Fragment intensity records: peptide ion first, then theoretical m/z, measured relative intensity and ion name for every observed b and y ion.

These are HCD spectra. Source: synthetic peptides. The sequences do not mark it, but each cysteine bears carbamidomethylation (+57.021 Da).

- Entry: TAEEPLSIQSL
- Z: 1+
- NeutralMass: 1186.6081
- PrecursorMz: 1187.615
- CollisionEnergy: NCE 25
302.135 [20](b3) 347.193 [60](y3) 431.177 [100](b4) 460.277 [30](y4) 528.230 [50](b5) 547.309 [40](y5) 641.314 [280](b6) 728.346 [340](b7) 757.445 [999](y7) 841.430 [599](b8)
886.488 [130](y8) 969.489 [420](b9) 1015.531 [50](y9) 1056.521 [230](b10)

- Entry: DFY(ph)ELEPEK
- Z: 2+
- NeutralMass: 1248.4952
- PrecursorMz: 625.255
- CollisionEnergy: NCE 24
147.113 [120](y1) 263.103 [280](b2) 276.155 [30](y2) 373.208 [769](y3) 502.251 [210](y4) 506.132 [210](b3) 567.741 [170](y8^2) 615.335 [170](y5) 635.175 [230](b4) 744.377 [270](y6)
748.259 [150](b5) 877.302 [140](b6) 987.407 [999](y7)

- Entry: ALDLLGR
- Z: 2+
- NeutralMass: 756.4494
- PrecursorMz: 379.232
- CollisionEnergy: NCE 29
175.119 [50](y1) 185.128 [150](b2) 232.140 [80](y2) 300.155 [110](b3) 345.224 [160](y3) 458.309 [310](y4) 573.336 [999](y5) 686.420 [50](y6)

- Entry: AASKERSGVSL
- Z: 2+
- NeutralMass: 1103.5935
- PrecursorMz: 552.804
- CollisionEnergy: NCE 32
132.102 [420](y1) 143.081 [410](b2) 219.134 [769](y2) 230.114 [130](b3) 244.129 [30](b5^2) 318.202 [30](y3) 358.208 [30](b4) 394.206 [80](b8^2) 438.251 [230](y8^2) 443.741 [320](b9^2)
481.767 [999](y9^2) 487.251 [649](b5) 517.285 [490](y10^2) 618.357 [210](y6) 643.352 [70](b6) 730.384 [70](b7) 747.400 [849](y7) 787.406 [140](b8) 875.495 [370](y8) 886.474 [579](b9)
962.527 [869](y9) 973.506 [210](b10) 1033.564 [60](y10)

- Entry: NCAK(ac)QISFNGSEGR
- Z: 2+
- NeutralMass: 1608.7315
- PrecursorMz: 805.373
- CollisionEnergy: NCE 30
175.119 [30](y1) 232.140 [110](y2) 275.081 [420](b2) 346.118 [270](b3) 361.183 [30](y3) 448.215 [30](y4) 505.237 [150](y5) 516.224 [210](b4) 619.279 [180](y6) 632.818 [30](y11^2)
644.282 [130](b5) 757.366 [70](b6) 766.348 [210](y7) 844.398 [10](b7) 853.380 [999](y8) 966.464 [559](y9) 1094.522 [609](y10) 1264.628 [350](y11) 1335.665 [280](y12)

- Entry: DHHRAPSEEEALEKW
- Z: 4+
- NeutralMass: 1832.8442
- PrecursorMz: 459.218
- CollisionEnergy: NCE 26
205.097 [40](y1) 253.093 [200](b2) 288.163 [170](y4^2) 309.149 [10](b5^2) 310.811 [10](b8^3) 323.682 [50](y5^2) 333.192 [260](y2) 353.825 [20](b9^3) 357.675 [10](b6^2) 390.152 [30](b3)
401.191 [70](b7^2) 462.235 [440](y3) 465.712 [350](b8^2) 517.245 [10](y8^2) 530.234 [839](b9^2) 546.253 [30](b4) 575.319 [410](y4) 594.755 [999](b10^2) 617.290 [60](b5) 630.274 [509](b11^2)
646.356 [190](y5) 751.337 [10](b13^2) 775.398 [20](y6) 930.418 [20](b8)

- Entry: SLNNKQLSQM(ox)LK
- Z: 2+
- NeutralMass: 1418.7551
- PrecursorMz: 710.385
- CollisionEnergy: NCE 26
610.327 [999](y10^2) 622.323 [500](y5) 735.407 [500](y6) 798.447 [250](b7) 863.466 [749](y7)

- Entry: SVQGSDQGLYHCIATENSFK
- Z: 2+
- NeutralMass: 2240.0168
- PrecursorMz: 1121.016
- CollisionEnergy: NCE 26
147.113 [64](y1) 294.181 [258](y2) 315.166 [97](b3) 381.213 [290](y3) 495.256 [580](y4) 574.247 [161](b6) 624.299 [387](y5) 702.305 [97](b7) 725.346 [483](y6) 796.384 [870](y7)
834.396 [838](y14^2) 872.411 [387](b9) 891.909 [129](y15^2) 909.468 [322](y8) 935.425 [161](y16^2) 963.936 [967](y17^2) 974.429 [322](b18^2) 1027.965 [999](y18^2) 1035.474 [97](b10) 1069.498 [644](y9)
1172.533 [548](b11) 1206.557 [741](y10) 1332.564 [129](b12) 1369.620 [612](y11) 1445.648 [387](b13) 1516.685 [161](b14) 1539.726 [129](y13) 1667.785 [129](y14)